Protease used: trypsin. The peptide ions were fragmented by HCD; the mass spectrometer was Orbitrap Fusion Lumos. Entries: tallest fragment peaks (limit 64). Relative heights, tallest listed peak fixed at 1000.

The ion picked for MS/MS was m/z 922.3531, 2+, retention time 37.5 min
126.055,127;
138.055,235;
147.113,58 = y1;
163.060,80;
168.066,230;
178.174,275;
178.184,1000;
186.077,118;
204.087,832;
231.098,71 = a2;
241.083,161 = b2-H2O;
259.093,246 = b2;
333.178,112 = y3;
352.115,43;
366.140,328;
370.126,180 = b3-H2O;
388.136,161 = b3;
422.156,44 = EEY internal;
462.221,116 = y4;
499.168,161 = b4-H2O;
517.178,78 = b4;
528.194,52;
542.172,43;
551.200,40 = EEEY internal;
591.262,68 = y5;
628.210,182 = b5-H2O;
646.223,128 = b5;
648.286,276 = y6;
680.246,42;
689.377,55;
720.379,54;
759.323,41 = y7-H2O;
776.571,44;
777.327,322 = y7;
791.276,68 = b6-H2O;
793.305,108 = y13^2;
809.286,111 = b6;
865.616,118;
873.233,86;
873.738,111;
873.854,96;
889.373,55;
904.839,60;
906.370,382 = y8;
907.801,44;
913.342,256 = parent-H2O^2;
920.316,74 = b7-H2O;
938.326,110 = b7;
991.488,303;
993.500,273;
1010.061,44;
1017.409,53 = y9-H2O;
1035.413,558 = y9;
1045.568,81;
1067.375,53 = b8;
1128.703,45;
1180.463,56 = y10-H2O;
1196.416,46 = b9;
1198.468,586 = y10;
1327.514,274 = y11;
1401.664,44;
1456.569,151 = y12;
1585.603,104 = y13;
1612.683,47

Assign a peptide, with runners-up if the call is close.
EEEEEYEEEGEEGEK
Probability: 99%